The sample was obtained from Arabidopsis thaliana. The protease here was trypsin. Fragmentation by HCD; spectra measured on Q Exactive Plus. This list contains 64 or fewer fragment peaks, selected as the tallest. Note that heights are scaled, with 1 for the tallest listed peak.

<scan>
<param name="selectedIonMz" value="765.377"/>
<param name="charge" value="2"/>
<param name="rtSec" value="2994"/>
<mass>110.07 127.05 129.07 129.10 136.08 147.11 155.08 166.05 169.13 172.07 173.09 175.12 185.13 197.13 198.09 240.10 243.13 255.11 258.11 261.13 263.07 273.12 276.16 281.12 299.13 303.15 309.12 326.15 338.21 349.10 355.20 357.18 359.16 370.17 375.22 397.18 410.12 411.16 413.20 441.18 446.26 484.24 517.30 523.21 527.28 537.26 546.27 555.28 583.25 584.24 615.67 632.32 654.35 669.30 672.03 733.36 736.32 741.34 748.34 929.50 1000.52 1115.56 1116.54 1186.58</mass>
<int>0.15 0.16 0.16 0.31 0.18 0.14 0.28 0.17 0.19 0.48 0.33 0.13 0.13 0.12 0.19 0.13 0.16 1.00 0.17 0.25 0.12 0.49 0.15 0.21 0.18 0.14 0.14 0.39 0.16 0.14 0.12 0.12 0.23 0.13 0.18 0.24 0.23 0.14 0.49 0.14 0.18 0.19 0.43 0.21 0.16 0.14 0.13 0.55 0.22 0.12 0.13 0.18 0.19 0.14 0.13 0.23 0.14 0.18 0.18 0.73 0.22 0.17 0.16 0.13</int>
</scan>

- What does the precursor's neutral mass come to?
  (m/z − 1.00728) × 2 = 1528.739 Da.

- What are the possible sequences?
  1. GNTAADAPVTDAAVEK: confident

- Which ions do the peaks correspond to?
  129.10 [y1-H2O], 147.11 [y1], 155.08 [internal-TA-H2O], 169.13 [internal-PV-CO], 172.07 [b2], 173.09 [internal-TA], 197.13 [internal-PV], 255.11 [b3-H2O], 258.11 [internal-AAD], 273.12 [b3], 276.16 [y2], 326.15 [b4-H2O], 357.18 [internal-DAAV], 359.16 [internal-TAAD], 375.22 [y3], 397.18 [b5-H2O], 413.20 [internal-PVTD], 446.26 [y4], 484.24 [internal-PVTDA], 517.30 [y5], 555.28 [internal-PVTDAA], 583.25 [b7-H2O], 584.24 [b7-NH3], 632.32 [y6], 733.36 [y7], 929.50 [y9], 1000.52 [y10], 1115.56 [y11], 1186.58 [y12]

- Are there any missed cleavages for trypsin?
  No, none.

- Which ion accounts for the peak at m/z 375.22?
  The ion at m/z 375.22 is y3, corresponding to the last 3 residues (VEK), charge 1+.

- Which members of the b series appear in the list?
  b2 and b3.